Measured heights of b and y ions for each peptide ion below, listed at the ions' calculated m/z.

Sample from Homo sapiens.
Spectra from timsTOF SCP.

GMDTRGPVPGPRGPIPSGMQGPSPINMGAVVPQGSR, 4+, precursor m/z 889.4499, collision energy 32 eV
1) 272.646:919 = y5++
2) 322.180:103 = y6++
3) 407.233:758 = y8++
4) 435.743:884 = y9++
5) 501.263:781 = y10++
6) 544.284:896 = y5+
7) 558.285:459 = y11++
8) 643.352:471 = y6+
9) 663.353:999 = y13++
10) 742.421:574 = y7+
11) 744.891:620 = b15++
12) 755.396:666 = y15++
13) 783.906:562 = y16++
14) 813.458:471 = y8+
15) 865.444:632 = b18++
16) 870.479:264 = y9+
17) 994.993:413 = b20++
18) 1115.546:632 = b23++
19) 1115.563:517 = y11+
20) 1221.616:390 = b12+

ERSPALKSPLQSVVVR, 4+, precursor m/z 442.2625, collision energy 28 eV
1) 286.151:279 = b2+
2) 373.183:500 = b3+
3) 373.256:451 = y3+
4) 435.246:759 = b8++
5) 472.324:538 = y4+
6) 483.772:999 = b9++
7) 540.314:96 = b10++
8) 541.273:624 = b5+
9) 559.356:451 = y5+
10) 654.357:577 = b6+
11) 687.415:567 = y6+
12) 782.452:307 = b7+

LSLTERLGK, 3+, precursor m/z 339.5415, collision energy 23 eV
1) 201.123:999 = b2+
2) 317.218:80 = y3+
3) 408.751:569 = y7++
4) 473.319:423 = y4+
5) 602.362:197 = y5+
6) 703.410:693 = y6+

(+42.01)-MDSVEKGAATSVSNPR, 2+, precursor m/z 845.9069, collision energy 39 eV
1) 376.117:873 = b3+
2) 386.215:831 = y3+
3) 473.247:273 = y4+
4) 475.186:841 = b4+
5) 659.347:210 = y6+
6) 760.395:999 = y7+
7) 789.345:515 = b7+
8) 831.432:294 = y8+
9) 902.469:515 = y9+
10) 959.490:400 = y10+
11) 1087.585:95 = y11+
12) 1216.628:389 = y12+